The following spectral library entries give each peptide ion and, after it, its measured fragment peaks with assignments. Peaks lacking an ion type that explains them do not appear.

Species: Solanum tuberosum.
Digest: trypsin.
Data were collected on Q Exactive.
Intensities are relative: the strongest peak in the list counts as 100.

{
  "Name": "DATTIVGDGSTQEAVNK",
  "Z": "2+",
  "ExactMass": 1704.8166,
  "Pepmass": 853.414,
  "ms2": [[129.102, 52, "y1-H2O"], [147.111, 26, "y1"], [244.129, 17, "y2-NH3"], [261.159, 33, "y2"], [288.121, 18, "b3"], [360.223, 12, "y3"], [371.157, 100, "b4-H2O"], [389.167, 17, "b4"], [431.256, 24, "y4"], [484.242, 47, "b5-H2O"], [560.304, 14, "y5"], [933.465, 24, "y9"], [1048.496, 14, "y10"], [1105.513, 74, "y11"], [1204.581, 58, "y12"]]
}
Conf.: 99%

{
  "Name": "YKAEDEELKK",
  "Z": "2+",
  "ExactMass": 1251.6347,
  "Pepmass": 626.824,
  "ms2": [[129.103, 100, "y1-H2O"], [147.110, 20, "y1"], [292.166, 7, "b2"], [374.120, 4, "int EDE"], [388.293, 3, "y3"], [545.294, 6, "y9++"], [646.375, 4, "y5"], [761.403, 4, "y6"], [890.447, 6, "y7"], [961.485, 30, "y8"]]
}
Conf.: 99%